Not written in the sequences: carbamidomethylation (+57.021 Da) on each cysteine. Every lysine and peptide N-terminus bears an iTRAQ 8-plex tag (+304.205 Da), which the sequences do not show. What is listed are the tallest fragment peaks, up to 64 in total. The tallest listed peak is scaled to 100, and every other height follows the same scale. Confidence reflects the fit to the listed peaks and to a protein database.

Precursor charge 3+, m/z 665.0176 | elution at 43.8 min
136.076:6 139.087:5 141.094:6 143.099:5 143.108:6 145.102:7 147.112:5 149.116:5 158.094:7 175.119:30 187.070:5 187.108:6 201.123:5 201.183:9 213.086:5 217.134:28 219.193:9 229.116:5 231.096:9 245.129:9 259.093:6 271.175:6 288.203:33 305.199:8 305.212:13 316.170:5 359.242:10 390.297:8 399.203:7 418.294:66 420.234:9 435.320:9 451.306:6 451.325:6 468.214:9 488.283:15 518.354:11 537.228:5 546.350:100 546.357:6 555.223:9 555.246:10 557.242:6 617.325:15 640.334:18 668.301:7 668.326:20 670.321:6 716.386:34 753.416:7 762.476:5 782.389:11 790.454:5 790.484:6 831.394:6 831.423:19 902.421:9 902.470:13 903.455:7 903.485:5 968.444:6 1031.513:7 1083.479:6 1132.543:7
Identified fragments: 175.119 is y1 +R | 288.203 is y2 +L | 359.242 is y3 +A | 488.283 is y4 +E | 617.325 is y5 +E | 716.386 is y6 +V | 831.423 is y7 +D | 902.470 is y8 +A | 1031.513 is y9 +E | 1132.543 is y10 +T | 418.294 is b1 +L | 546.357 is b2 +Q | 790.484 is b4 +PF | 158.094 is y1-NH3 | 271.175 is y2-NH3 | 390.297 is a1 | 518.354 is a2 | 305.212 is intact tag
Possible sequences: {"LQPFATEADVEEALR": "very strong"}
Elemental formula: C81[13C]7H141N22[15N]O29
Calculated mass: 1992.0471 Da
Explained intensity: 40%
Bond coverage: 13 of 14
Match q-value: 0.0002
Species: Felis catus
Residues the ladder does not order: P3-F4

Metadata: Material from Felis catus was analysed. Recorded for this sample: time: 7 days post-infection. Peptides were produced with trypsin as the protease. The mass spectrometer used for acquisition was TripleTOF 5600.